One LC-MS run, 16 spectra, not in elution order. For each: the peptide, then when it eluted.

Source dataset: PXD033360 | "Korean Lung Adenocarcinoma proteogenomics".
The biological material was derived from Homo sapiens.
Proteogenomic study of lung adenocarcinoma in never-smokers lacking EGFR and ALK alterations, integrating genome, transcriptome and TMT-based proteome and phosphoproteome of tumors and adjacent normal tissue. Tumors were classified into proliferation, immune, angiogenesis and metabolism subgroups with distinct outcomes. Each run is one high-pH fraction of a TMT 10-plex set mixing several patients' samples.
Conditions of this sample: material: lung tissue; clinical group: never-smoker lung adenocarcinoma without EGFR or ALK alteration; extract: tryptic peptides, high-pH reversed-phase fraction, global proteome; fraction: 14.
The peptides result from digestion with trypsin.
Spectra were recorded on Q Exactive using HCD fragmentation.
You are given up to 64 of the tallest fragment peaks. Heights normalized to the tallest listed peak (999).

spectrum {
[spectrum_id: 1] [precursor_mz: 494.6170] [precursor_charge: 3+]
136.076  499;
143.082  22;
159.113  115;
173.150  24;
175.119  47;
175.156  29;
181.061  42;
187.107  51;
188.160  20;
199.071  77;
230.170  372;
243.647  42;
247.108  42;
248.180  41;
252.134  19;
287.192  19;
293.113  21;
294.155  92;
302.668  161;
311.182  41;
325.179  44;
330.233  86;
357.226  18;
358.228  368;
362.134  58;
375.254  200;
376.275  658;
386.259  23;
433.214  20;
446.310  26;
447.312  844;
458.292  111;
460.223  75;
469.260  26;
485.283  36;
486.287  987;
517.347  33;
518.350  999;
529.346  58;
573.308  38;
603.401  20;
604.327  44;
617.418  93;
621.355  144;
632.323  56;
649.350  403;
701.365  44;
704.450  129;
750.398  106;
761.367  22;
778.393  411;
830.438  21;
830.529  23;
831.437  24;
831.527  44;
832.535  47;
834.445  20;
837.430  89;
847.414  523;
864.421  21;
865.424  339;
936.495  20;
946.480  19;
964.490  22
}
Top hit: [TMT6plex]-QQYESVAAK[TMT6plex]
Estimated probability: 99%
Labelled peaks: 376.275 [y1+] | 447.312 [y2+] | 518.350 [y3+] | 617.418 [y4+] | 704.450 [y5+] | 358.228 [b1+] | 486.287 [b2+] | 649.350 [b3+] | 778.393 [b4+] | 865.424 [b5+] | 964.490 [b6+] | 469.260 [b2-NH3+] | 632.323 [b3-NH3+] | 761.367 [b4-NH3+] | 847.414 [b5-H2O+] | 946.480 [b6-H2O+] | 330.233 [a1+] | 458.292 [a2+] | 621.355 [a3+] | 750.398 [a4+] | 837.430 [a5+] | 936.495 [a6+] | 143.082 [internal AA] | 159.113 [internal SV-CO] | 187.107 [internal SV] | 293.113 [internal YE] | 136.076 [Imm-Y] | 230.170 [whole tag]
Recorded at 105.9 min

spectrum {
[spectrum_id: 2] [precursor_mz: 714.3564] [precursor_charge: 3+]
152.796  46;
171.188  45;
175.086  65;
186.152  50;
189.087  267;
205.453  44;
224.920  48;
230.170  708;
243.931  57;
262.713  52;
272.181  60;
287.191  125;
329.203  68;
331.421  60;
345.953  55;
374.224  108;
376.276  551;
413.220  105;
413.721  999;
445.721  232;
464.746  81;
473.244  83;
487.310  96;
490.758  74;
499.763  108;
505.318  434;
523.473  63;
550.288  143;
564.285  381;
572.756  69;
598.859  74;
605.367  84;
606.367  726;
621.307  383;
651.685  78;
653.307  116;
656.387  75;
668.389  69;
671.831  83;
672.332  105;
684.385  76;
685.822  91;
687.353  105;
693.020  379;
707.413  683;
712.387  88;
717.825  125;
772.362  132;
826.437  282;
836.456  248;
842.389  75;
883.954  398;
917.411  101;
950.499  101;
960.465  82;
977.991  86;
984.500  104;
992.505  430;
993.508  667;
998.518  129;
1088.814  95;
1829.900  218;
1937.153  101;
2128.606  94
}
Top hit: [TMT6plex]-RM[Oxidation]QNDTAENETTEK[TMT6plex]
Estimated probability: 99%
Labelled peaks: 376.276 [y1+] | 505.318 [y2+] | 606.367 [y3+] | 707.413 [y4+] | 836.456 [y5+] | 950.499 [y6+] | 445.721 [b5++] | 653.307 [b9++] | 717.825 [b10++] | 487.310 [y2-H2O+] | 826.437 [b5-CH4SO+] | 998.518 [b7-CH4SO+] | 693.020 [precursor-CH4SO+++] | 230.170 [whole tag]
Recorded at 75.6 min

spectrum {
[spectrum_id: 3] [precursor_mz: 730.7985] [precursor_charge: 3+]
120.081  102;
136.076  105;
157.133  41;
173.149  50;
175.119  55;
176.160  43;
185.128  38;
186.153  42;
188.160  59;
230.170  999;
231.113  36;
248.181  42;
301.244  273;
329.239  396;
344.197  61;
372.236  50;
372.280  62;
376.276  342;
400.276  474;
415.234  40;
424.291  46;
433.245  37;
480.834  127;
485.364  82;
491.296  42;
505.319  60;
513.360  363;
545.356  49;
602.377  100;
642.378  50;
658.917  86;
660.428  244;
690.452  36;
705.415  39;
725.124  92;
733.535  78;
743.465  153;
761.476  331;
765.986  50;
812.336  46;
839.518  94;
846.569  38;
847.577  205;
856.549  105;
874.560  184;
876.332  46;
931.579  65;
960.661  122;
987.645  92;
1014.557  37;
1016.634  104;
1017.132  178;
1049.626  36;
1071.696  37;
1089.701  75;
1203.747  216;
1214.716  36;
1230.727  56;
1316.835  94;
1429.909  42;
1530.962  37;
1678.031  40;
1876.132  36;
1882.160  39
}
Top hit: [TMT6plex]-VAIFTLINEINK[TMT6plex]K[TMT6plex]
Estimated probability: 99%
Labelled peaks: 376.276 [y1+] | 733.535 [y2+] | 847.577 [y3+] | 424.291 [y3++] | 960.661 [y4+] | 480.834 [y4++] | 1089.701 [y5+] | 545.356 [y5++] | 1203.747 [y6+] | 602.377 [y6++] | 1316.835 [y7+] | 658.917 [y7++] | 1429.909 [y8+] | 1530.962 [y9+] | 765.986 [y9++] | 1678.031 [y10+] | 839.518 [y10++] | 931.579 [y12++] | 329.239 [b1+] | 400.276 [b2+] | 513.360 [b3+] | 660.428 [b4+] | 761.476 [b5+] | 874.560 [b6+] | 987.645 [b7+] | 1230.727 [b9+] | 1071.696 [y5-H2O+] | 743.465 [b5-H2O+] | 856.549 [b6-H2O+] | 301.244 [a1+] | 372.280 [a2+] | 485.364 [a3+] | 846.569 [a6+] | 725.124 [precursor-NH3+++] | 157.133 [internal AI-CO] | 185.128 [internal AI] | 433.245 [internal AIFT] | 120.081 [Imm-F] | 230.170 [whole tag]
Recorded at 172.5 min

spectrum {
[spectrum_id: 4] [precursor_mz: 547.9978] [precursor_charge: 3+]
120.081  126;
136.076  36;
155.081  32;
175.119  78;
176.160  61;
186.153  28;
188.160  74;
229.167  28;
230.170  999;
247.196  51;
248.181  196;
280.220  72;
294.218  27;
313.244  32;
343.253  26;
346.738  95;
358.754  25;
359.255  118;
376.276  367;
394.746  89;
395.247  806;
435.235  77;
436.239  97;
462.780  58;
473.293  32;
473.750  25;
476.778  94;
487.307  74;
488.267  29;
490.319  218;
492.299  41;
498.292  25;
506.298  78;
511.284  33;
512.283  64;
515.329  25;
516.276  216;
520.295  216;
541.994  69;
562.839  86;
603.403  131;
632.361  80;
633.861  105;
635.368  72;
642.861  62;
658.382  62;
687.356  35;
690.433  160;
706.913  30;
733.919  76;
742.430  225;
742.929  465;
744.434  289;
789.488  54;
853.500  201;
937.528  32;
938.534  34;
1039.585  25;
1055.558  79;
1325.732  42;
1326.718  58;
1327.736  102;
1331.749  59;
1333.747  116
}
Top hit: [TMT6plex]-K[TMT6plex]SDYSLNK[TMT6plex]
Estimated probability: 99%
Labelled peaks: 376.276 [y1+] | 490.319 [y2+] | 603.403 [y3+] | 690.433 [y4+] | 853.500 [y5+] | 1055.558 [y7+] | 294.218 [b1++] | 789.488 [b3+] | 395.247 [b3++] | 476.778 [b4++] | 1039.585 [b5+] | 520.295 [b5++] | 633.861 [b7++] | 473.293 [y2-NH3+] | 541.994 [precursor-H2O+++] | 136.076 [Imm-Y] | 230.170 [whole tag]
Recorded at 106.1 min

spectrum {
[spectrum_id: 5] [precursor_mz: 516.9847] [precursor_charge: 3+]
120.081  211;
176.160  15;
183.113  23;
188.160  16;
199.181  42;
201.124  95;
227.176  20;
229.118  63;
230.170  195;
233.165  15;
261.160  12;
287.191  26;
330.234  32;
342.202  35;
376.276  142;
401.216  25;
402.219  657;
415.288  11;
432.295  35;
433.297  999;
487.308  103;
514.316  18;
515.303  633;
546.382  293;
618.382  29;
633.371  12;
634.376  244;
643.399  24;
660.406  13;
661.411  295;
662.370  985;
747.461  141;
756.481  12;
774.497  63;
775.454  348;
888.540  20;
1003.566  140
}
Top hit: [TMT6plex]-GDIFLLDLGK[TMT6plex]
Estimated probability: 99%
Labelled peaks: 376.276 [y1+] | 433.297 [y2+] | 546.382 [y3+] | 661.411 [y4+] | 774.497 [y5+] | 287.191 [b1+] | 402.219 [b2+] | 515.303 [b3+] | 662.370 [b4+] | 775.454 [b5+] | 888.540 [b6+] | 1003.566 [b7+] | 415.288 [y2-H2O+] | 643.399 [y4-H2O+] | 756.481 [y5-H2O+] | 487.308 [a3+] | 634.376 [a4+] | 747.461 [a5+] | 199.181 [internal LL-CO] | 201.124 [internal DI-CO] | 227.176 [internal LL] | 229.118 [internal DI] | 233.165 [internal IF-CO] | 261.160 [internal IF] | 342.202 [internal LLD] | 120.081 [Imm-F] | 230.170 [whole tag]
Recorded at 174.0 min

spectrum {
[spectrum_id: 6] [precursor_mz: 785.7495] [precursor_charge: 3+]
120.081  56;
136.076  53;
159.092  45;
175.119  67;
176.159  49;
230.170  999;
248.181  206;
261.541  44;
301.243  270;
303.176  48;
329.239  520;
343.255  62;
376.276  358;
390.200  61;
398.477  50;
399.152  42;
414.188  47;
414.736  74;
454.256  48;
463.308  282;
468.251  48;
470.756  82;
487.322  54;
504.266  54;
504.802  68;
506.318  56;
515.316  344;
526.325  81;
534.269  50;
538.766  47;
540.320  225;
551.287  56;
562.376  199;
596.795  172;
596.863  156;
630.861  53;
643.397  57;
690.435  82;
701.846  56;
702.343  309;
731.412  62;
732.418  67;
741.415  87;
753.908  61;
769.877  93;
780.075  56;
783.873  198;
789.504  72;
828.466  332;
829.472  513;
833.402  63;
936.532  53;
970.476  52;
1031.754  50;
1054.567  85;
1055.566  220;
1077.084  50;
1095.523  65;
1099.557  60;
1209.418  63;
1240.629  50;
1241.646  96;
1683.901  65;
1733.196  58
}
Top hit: [TMT6plex]-C[Carbamidomethyl]LRFEC[Carbamidomethyl]PPNYVQVSK[TMT6plex]
Estimated probability: 99%
Labelled peaks: 376.276 [y1+] | 463.308 [y2+] | 562.376 [y3+] | 690.435 [y4+] | 789.504 [y5+] | 630.861 [y9++] | 390.200 [b1+] | 468.251 [b5++] | 1095.523 [b6+] | 596.795 [b7++] | 702.343 [b9++] | 783.873 [b10++] | 833.402 [b11++] | 780.075 [precursor-NH3+++] | 120.081 [Imm-F] | 136.076 [Imm-Y] | 230.170 [whole tag]
Recorded at 142.6 min

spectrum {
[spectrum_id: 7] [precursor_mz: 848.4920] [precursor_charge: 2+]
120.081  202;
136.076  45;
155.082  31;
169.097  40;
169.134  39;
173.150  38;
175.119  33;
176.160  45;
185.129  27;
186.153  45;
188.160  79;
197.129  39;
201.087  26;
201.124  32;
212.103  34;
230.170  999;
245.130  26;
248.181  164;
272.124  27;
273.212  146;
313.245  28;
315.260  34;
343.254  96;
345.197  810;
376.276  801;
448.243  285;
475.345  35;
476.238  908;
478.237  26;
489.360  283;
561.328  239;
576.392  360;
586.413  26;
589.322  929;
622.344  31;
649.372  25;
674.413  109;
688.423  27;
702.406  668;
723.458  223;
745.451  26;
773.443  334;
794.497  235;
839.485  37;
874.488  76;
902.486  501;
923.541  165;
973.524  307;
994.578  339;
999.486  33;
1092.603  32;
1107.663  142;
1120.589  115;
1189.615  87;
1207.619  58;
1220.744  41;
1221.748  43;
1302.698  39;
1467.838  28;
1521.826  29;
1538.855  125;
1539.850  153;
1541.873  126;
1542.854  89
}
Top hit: [TMT6plex]-DMLLAEAFSLK[TMT6plex]
Estimated probability: 99%
Labelled peaks: 376.276 [y1+] | 489.360 [y2+] | 576.392 [y3+] | 723.458 [y4+] | 794.497 [y5+] | 923.541 [y6+] | 994.578 [y7+] | 1107.663 [y8+] | 1220.744 [y9+] | 345.197 [b1+] | 476.238 [b2+] | 589.322 [b3+] | 702.406 [b4+] | 773.443 [b5+] | 902.486 [b6+] | 973.524 [b7+] | 1120.589 [b8+] | 1207.619 [b9+] | 1189.615 [b9-H2O+] | 1302.698 [b10-H2O+] | 448.243 [a2+] | 561.328 [a3+] | 674.413 [a4+] | 745.451 [a5+] | 874.488 [a6+] | 1092.603 [a8+] | 839.485 [precursor-H2O++] | 185.129 [internal LA] | 201.087 [internal AE] | 201.124 [internal SL] | 245.130 [internal ML] | 272.124 [internal AEA] | 120.081 [Imm-F] | 230.170 [whole tag] | 1221.748 [y9+ iso1]
Recorded at 176.0 min

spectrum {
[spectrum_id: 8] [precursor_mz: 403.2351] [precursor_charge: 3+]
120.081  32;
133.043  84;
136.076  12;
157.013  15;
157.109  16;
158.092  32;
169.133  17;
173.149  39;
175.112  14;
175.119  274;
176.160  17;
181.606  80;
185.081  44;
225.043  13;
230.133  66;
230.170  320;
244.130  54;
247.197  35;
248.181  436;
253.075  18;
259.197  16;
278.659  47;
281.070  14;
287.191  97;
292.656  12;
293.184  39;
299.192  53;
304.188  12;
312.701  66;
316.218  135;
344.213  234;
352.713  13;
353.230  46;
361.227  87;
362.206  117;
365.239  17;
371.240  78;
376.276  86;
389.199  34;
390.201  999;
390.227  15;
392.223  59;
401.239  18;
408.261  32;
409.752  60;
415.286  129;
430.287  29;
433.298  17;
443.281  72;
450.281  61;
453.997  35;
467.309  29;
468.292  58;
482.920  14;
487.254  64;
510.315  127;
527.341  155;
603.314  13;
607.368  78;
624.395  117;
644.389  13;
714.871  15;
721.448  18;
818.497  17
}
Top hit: [TMT6plex]-C[Carbamidomethyl]PPPPVRR
Estimated probability: 99%
Labelled peaks: 175.119 [y1+] | 430.287 [y3+] | 527.341 [y4+] | 624.395 [y5+] | 312.701 [y5++] | 721.448 [y6+] | 361.227 [y6++] | 818.497 [y7+] | 409.752 [y7++] | 390.201 [b1+] | 487.254 [b2+] | 157.109 [y1-H2O+] | 158.092 [y1-NH3+] | 510.315 [y4-NH3+] | 607.368 [y5-NH3+] | 304.188 [y5-NH3++] | 352.713 [y6-NH3++] | 401.239 [y7-NH3++] | 362.206 [a1+] | 353.230 [internal PVR] | 450.281 [internal PPVR] | 644.389 [internal PPPPVR] | 133.043 [Imm-C(cam)] | 230.170 [whole tag]
Recorded at 75.1 min

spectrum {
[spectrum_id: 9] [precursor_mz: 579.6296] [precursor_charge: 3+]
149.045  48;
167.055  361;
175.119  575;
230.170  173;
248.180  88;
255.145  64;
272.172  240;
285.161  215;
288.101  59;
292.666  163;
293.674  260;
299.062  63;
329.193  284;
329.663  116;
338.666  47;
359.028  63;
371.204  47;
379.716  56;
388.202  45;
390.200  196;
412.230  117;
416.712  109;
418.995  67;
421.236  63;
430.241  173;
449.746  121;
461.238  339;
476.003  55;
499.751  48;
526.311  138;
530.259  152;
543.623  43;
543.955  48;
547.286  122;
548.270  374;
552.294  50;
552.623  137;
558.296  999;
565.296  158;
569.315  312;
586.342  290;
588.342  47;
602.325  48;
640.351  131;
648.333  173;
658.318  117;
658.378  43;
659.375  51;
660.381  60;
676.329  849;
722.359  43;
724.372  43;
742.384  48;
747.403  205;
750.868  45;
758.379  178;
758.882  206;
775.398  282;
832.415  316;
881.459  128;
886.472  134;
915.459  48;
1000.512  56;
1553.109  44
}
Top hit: [TMT6plex]-C[Carbamidomethyl]ASQVGM[Oxidation]TAPGTRR
Estimated probability: 99%
Labelled peaks: 175.119 [y1+] | 586.342 [y5+] | 293.674 [y5++] | 329.193 [y6++] | 379.716 [y7++] | 390.200 [b1+] | 461.238 [b2+] | 548.270 [b3+] | 676.329 [b4+] | 775.398 [b5+] | 832.415 [b6+] | 569.315 [y5-NH3+] | 285.161 [y5-NH3++] | 640.351 [y6-NH3+] | 371.204 [y7-NH3++] | 530.259 [b3-H2O+] | 658.318 [b4-H2O+] | 915.459 [b7-CH4SO+] | 648.333 [a4+] | 747.403 [a5+] | 558.296 [precursor-CH4SO+++] | 412.230 [internal PGTR] | 230.170 [whole tag]
Recorded at 74.9 min

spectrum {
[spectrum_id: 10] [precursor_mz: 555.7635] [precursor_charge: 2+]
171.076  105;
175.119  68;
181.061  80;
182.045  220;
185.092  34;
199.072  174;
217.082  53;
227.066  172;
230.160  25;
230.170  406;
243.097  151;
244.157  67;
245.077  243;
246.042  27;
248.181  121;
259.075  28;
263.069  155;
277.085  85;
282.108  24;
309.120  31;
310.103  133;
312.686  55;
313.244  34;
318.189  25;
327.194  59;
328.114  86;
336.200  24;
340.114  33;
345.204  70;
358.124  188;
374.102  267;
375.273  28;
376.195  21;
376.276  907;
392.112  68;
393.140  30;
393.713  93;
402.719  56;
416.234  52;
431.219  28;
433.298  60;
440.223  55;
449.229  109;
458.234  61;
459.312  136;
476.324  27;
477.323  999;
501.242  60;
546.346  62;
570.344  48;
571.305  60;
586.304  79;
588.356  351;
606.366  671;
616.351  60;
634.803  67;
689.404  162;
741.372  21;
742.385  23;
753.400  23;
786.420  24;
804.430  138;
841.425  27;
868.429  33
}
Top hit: [Acetyl]-AEDM[Oxidation]ETK[TMT6plex]
Estimated probability: 99%
Labelled peaks: 376.276 [y1+] | 477.323 [y2+] | 606.366 [y3+] | 753.400 [y4+] | 868.429 [y5+] | 243.097 [b2+] | 358.124 [b3+] | 459.312 [y2-H2O+] | 588.356 [y3-H2O+] | 689.404 [y4-CH4SO+] | 804.430 [y5-CH4SO+] | 340.114 [b3-H2O+] | 217.082 [internal ED-CO] | 227.066 [internal ED-H2O] | 245.077 [internal ED] | 259.075 [internal M[Oxidation]E-H2O] | 263.069 [internal DM[Oxidation]] | 277.085 [internal M[Oxidation]E] | 374.102 [internal EDM[Oxidation]-H2O] | 392.112 [internal EDM[Oxidation]] | 230.170 [whole tag]
Recorded at 89.6 min

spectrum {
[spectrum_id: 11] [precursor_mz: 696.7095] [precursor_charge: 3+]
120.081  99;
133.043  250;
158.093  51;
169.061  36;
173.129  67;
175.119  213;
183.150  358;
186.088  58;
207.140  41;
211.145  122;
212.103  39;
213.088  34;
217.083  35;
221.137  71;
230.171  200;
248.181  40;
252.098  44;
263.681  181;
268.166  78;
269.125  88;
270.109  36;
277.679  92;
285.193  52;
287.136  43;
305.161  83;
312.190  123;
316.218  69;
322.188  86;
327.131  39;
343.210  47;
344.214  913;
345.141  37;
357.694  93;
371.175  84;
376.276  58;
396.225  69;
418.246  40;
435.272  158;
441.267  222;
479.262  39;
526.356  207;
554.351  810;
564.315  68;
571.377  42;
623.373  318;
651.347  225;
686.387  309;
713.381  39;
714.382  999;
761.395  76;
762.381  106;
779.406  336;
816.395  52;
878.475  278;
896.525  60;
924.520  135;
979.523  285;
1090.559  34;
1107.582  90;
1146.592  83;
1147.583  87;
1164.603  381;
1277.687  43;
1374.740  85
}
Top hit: [TMT6plex]-NPLC[Carbamidomethyl]PLGQTVQSELFR
Estimated probability: 99%
Labelled peaks: 175.119 [y1+] | 322.188 [y2+] | 435.272 [y3+] | 564.315 [y4+] | 651.347 [y5+] | 779.406 [y6+] | 878.475 [y7+] | 979.523 [y8+] | 1107.582 [y9+] | 1164.603 [y10+] | 1277.687 [y11+] | 1374.740 [y12+] | 344.214 [b1+] | 441.267 [b2+] | 554.351 [b3+] | 714.382 [b4+] | 924.520 [b6+] | 158.093 [y1-NH3+] | 305.161 [y2-NH3+] | 418.246 [y3-NH3+] | 761.395 [y6-H2O+] | 762.381 [y6-NH3+] | 1090.559 [y9-NH3+] | 1146.592 [y10-H2O+] | 1147.583 [y10-NH3+] | 316.218 [a1+] | 526.356 [a3+] | 686.387 [a4+] | 896.525 [a6+] | 183.150 [internal PL-CO] | 186.088 [internal GQ] | 211.145 [internal PL] | 217.083 [internal SE] | 268.166 [internal PLG] | 269.125 [internal GQT-H2O] | 287.136 [internal GQT] | 327.131 [internal QSE-H2O] | 345.141 [internal QSE] | 371.175 [internal PLC[Carbamidomethyl]] | 396.225 [internal PLGQ] | 120.081 [Imm-F] | 133.043 [Imm-C(cam)] | 230.171 [whole tag]
Recorded at 168.0 min

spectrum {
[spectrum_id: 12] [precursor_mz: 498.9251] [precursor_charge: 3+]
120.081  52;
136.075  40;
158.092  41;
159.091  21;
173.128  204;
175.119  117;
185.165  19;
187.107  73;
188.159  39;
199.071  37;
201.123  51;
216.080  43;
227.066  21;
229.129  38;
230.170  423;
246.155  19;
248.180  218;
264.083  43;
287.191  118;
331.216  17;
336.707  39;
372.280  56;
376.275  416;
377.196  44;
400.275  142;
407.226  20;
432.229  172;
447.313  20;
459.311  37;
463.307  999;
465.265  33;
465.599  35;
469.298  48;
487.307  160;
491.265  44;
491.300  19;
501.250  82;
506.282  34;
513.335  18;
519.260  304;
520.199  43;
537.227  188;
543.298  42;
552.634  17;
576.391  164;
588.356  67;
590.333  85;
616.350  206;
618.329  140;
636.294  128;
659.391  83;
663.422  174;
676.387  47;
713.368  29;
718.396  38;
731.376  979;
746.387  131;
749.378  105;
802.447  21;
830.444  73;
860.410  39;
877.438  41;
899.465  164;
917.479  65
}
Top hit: [TMT6plex]-SDSVQLVC[Carbamidomethyl]MAR
Estimated probability: 99%
Labelled peaks: 175.119 [y1+] | 246.155 [y2+] | 377.196 [y3+] | 537.227 [y4+] | 636.294 [y5+] | 749.378 [y6+] | 877.438 [y7+] | 432.229 [b2+] | 519.260 [b3+] | 618.329 [b4+] | 746.387 [b5+] | 158.092 [y1-NH3+] | 229.129 [y2-NH3+] | 520.199 [y4-NH3+] | 860.410 [y7-NH3+] | 501.250 [b3-H2O+] | 491.265 [a3+] | 590.333 [a4+] | 718.396 [a5+] | 230.170 [whole tag]
Recorded at 133.4 min

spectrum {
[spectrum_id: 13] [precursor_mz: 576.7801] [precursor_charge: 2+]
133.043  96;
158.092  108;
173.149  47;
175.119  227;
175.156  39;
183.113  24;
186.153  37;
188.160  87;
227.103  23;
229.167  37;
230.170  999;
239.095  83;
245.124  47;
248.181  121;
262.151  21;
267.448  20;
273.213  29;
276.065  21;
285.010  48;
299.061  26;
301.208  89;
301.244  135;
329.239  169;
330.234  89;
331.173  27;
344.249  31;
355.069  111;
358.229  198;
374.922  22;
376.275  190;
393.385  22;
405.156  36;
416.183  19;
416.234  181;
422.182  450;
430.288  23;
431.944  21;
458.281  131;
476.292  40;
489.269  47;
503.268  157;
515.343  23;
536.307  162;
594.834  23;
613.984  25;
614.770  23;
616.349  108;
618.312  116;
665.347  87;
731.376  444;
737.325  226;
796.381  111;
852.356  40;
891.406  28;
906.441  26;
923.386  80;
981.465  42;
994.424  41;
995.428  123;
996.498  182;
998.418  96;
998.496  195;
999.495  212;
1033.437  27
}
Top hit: [TMT6plex]-ADSLDC[Carbamidomethyl]SR
Estimated probability: 99%
Labelled peaks: 175.119 [y1+] | 262.151 [y2+] | 422.182 [y3+] | 737.325 [y6+] | 852.356 [y7+] | 301.208 [b1+] | 416.234 [b2+] | 503.268 [b3+] | 616.349 [b4+] | 731.376 [b5+] | 891.406 [b6+] | 158.092 [y1-NH3+] | 245.124 [y2-NH3+] | 405.156 [y3-NH3+] | 273.213 [a1+] | 133.043 [Imm-C(cam)] | 230.170 [whole tag]
Recorded at 89.8 min

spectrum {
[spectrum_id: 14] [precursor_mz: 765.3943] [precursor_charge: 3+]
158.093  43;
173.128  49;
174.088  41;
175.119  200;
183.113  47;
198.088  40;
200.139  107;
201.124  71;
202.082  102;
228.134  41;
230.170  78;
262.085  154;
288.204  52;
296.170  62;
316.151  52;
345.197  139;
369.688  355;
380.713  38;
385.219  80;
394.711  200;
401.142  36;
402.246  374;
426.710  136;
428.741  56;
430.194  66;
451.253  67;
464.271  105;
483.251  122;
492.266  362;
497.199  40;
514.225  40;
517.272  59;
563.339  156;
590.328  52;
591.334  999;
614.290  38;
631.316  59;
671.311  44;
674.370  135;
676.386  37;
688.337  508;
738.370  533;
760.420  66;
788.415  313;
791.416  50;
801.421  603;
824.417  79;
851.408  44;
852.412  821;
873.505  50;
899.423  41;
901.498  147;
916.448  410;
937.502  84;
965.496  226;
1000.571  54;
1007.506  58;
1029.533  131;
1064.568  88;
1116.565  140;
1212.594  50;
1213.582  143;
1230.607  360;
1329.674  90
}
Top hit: [TMT6plex]-DFVM[Oxidation]NLVNSLDIGNDNIR
Estimated probability: 99%
Labelled peaks: 175.119 [y1+] | 288.204 [y2+] | 402.246 [y3+] | 517.272 [y4+] | 631.316 [y5+] | 688.337 [y6+] | 801.421 [y7+] | 916.448 [y8+] | 1029.533 [y9+] | 1116.565 [y10+] | 1230.607 [y11+] | 1329.674 [y12+] | 345.197 [b1+] | 492.266 [b2+] | 591.334 [b3+] | 738.370 [b4+] | 852.412 [b5+] | 965.496 [b6+] | 1064.568 [b7+] | 158.093 [y1-NH3+] | 385.219 [y3-NH3+] | 614.290 [y5-NH3+] | 671.311 [y6-NH3+] | 899.423 [y8-NH3+] | 1212.594 [y11-H2O+] | 1213.582 [y11-NH3+] | 674.370 [b4-CH4SO+] | 788.415 [b5-CH4SO+] | 901.498 [b6-CH4SO+] | 1000.571 [b7-CH4SO+] | 464.271 [a2+] | 563.339 [a3+] | 824.417 [a5+] | 937.502 [a6+] | 173.128 [internal SL-CO] | 174.088 [internal NS-CO] | 183.113 [internal SL-H2O] | 200.139 [internal NL-CO] | 201.124 [internal SL] | 202.082 [internal NS] | 228.134 [internal NL] | 262.085 [internal M[Oxidation]N] | 316.151 [internal SLD] | 401.142 [internal GNDN] | 430.194 [internal NSLD] | 230.170 [whole tag]
Recorded at 177.8 min

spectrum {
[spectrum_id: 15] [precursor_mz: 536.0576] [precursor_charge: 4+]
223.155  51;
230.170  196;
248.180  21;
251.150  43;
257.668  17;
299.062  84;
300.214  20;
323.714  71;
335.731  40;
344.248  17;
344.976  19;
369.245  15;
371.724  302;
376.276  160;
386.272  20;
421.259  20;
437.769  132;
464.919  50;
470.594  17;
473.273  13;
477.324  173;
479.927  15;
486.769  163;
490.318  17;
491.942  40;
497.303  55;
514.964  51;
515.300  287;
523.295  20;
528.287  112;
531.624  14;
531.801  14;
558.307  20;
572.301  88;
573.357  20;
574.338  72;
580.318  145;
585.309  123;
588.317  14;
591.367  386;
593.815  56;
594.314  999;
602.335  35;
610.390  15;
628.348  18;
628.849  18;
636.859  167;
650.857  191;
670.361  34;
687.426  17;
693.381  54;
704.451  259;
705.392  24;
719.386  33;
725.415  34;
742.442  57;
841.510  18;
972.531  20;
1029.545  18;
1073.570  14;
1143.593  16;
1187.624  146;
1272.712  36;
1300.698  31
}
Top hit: [TMT6plex]-RQLDTETNLHLNTK[TMT6plex]
Estimated probability: 99%
Labelled peaks: 376.276 [y1+] | 477.324 [y2+] | 591.367 [y3+] | 704.451 [y4+] | 841.510 [y5+] | 421.259 [y5++] | 386.272 [b1+] | 257.668 [b2++] | 742.442 [b4+] | 371.724 [b4++] | 972.531 [b6+] | 486.769 [b6++] | 1073.570 [b7+] | 1187.624 [b8+] | 594.314 [b8++] | 1300.698 [b9+] | 650.857 [b9++] | 719.386 [b10++] | 479.927 [b10+++] | 573.357 [y3-H2O+] | 574.338 [y3-NH3+] | 687.426 [y4-NH3+] | 497.303 [b2-NH3+] | 610.390 [b3-NH3+] | 725.415 [b4-NH3+] | 528.287 [b7-H2O++] | 585.309 [b8-H2O++] | 1272.712 [a9+] | 531.801 [precursor-NH3++++] | 223.155 [internal LH-CO] | 251.150 [internal LH] | 230.170 [whole tag]
Recorded at 108.4 min

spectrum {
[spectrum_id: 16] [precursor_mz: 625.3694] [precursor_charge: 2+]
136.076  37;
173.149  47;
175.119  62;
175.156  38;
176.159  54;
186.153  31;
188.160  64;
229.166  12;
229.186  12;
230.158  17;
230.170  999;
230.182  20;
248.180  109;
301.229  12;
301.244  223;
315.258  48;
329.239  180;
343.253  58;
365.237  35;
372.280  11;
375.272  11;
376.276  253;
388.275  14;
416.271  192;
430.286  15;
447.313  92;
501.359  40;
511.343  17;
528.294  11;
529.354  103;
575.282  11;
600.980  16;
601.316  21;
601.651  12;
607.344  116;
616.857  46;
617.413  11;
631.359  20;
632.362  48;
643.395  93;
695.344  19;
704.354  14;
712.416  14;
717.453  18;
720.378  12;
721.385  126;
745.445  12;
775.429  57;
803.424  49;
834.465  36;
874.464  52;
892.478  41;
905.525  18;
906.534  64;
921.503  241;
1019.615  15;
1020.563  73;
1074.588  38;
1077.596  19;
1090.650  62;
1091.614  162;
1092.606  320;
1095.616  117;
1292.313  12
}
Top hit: [TMT6plex]-VSINC[Carbamidomethyl]AK[TMT6plex]
Estimated probability: 99%
Labelled peaks: 376.276 [y1+] | 447.313 [y2+] | 607.344 [y3+] | 721.385 [y4+] | 834.465 [y5+] | 921.503 [y6+] | 329.239 [b1+] | 416.271 [b2+] | 529.354 [b3+] | 643.395 [b4+] | 803.424 [b5+] | 874.464 [b6+] | 430.286 [y2-NH3+] | 704.354 [y4-NH3+] | 511.343 [b3-H2O+] | 301.244 [a1+] | 388.275 [a2+] | 501.359 [a3+] | 775.429 [a5+] | 616.857 [precursor-NH3++] | 230.170 [whole tag]
Recorded at 111.7 min